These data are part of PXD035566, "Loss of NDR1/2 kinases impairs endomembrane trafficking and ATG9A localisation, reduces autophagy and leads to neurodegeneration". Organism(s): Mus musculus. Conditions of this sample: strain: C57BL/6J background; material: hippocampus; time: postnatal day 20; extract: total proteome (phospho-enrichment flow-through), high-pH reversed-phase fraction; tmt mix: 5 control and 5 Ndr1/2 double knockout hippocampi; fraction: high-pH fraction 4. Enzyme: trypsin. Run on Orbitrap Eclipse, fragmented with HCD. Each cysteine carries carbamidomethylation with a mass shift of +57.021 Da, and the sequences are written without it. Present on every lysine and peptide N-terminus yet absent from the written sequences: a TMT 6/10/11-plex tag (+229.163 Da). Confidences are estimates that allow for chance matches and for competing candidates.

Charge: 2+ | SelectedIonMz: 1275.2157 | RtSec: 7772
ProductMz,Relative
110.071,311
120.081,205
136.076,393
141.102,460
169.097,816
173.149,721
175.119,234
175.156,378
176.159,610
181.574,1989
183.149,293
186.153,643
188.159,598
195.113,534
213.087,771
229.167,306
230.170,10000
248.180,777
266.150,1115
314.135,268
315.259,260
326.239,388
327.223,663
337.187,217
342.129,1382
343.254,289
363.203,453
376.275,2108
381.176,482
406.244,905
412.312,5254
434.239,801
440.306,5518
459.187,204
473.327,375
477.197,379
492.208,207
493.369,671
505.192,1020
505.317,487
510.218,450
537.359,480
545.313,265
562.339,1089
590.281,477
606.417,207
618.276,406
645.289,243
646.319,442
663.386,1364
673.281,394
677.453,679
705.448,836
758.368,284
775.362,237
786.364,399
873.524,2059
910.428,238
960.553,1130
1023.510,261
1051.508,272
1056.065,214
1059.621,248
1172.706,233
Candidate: PLPPAPAPDEYLVSPITGEK
Posterior probability: 99%
Modified residues: only the fixed ones
Calculated mass: 2548.4194 Da
Precursor mass error: -1.0 ppm
From protein: Splicing factor 3A subunit 1 (Sf3a1, Q8K4Z5)
Protein positions: 398-417
Neutral mass: 2548.417 Da
Order not shown by the fragments: P4-A5, P6-Y11, S14-I16
Annotation: y1 (376.275), y2 (505.317), y3 (562.339), y4 (663.386), y7 (960.553), y8 (1059.621), y9 (1172.706), b1 (327.223), b2 (440.306), b3 (537.359), b5 (705.448), y3-NH3 (545.313), a2 (412.312), a5 (677.453), PPA internal (266.150), PAPA internal (337.187), PDE internal (342.129), PPAP internal (363.203), PAPD internal (381.176), PPAPA internal (434.239), PDEY internal (505.192), PAPDE internal (510.218), PDEYL internal (618.276), PAPDEY internal (673.281), Imm-Y (136.076), intact tag (230.170)